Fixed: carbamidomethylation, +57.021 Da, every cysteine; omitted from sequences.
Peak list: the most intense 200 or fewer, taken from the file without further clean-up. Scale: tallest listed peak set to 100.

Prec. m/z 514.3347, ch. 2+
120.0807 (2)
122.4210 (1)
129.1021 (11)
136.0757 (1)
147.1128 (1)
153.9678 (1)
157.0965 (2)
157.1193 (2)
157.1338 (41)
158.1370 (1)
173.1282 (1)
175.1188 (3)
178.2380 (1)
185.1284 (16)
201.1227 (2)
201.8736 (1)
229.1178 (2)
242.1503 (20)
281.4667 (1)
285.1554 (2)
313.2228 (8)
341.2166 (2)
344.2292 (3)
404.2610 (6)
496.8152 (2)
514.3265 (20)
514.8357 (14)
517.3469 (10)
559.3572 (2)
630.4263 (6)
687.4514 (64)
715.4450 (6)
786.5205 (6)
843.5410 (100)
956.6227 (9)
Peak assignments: y1-H2O = 129.1021, y1 = 147.1128, internal GV = 157.0965, a2 = 157.1338, a2 isotope = 158.1370, b2 = 185.1284, b3 = 242.1503, a4 = 313.2228, b4 = 341.2166, y6++ = 344.2292, y3 = 404.2610, y4 = 517.3469, y5 = 630.4263, y6 = 687.4514, y7 = 786.5205, y8 = 843.5410, y9 = 956.6227
Best candidate: AIGVGLITRK (highly likely, 90%); ALGVGLITRK (less likely, 5%)
Modified residues: none
Precursor error: -0.1 ppm
Intensity explained: 83%
Bonds covered: 8 of 9
Neutral mass: 1026.655 Da
Order not shown by the fragments: T8-R9

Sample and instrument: The study's record names Spodoptera frugiperda and Trichoplusia ni. The sample: strain: High Five; material: cells; extract: tryptic peptides, high pH reversed-phase prefractionated; method: MaxQuant Andromeda peak list, HCD FTMS. Digestion enzyme: trypsin. Where isotope peaks gave a fragment's charge, it was converted to its singly charged m/z.